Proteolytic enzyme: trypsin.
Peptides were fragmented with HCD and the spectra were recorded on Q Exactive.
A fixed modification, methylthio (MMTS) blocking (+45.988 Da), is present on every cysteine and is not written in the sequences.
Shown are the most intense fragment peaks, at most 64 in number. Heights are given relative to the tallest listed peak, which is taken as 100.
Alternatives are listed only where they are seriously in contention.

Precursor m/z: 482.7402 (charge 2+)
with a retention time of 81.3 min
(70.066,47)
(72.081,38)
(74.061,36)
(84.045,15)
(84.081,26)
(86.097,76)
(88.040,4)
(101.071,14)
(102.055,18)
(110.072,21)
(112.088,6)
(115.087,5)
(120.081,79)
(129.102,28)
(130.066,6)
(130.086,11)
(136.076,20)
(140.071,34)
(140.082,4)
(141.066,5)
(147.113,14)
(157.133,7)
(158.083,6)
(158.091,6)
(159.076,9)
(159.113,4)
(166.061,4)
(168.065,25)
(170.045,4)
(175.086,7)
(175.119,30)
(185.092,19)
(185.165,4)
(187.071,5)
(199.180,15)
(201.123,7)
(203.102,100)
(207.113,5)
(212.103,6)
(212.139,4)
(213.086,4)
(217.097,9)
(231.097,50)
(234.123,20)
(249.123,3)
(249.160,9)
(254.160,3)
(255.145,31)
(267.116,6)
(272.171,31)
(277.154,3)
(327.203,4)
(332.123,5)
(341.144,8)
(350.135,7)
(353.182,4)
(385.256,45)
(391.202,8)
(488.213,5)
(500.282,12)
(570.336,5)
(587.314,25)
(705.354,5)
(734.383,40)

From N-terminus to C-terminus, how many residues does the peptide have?
8 residues.

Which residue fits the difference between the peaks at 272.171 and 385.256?
Observed 113.085, residue mass 113.084, matched to leucine or isoleucine (L/I).

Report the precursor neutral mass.
963.466 Da, from (m/z − 1.00728) × 2.

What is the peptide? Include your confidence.
* TEFSDIPR: 99%

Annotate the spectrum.
| m/z | ion |
|---|---|
| 175.119 | y1 |
| 272.171 | y2 |
| 385.256 | y3 |
| 500.282 | y4 |
| 587.314 | y5 |
| 734.383 | y6 |
| 231.097 | b2 |
| 158.091 | y1-NH3 |
| 254.160 | y2-H2O |
| 255.145 | y2-NH3 |
| 213.086 | b2-H2O |
| 74.061 | a1 |
| 203.102 | a2 |
| 332.123 | FSD-H2O internal |
| 350.135 | FSD internal |
| 70.066 | Imm-P |
| 84.045 | Imm-E-H2O |
| 86.097 | Imm-L/I |
| 88.040 | Imm-D |
| 102.055 | Imm-E |
| 112.088 | Imm-R-NH3 |
| 120.081 | Imm-F |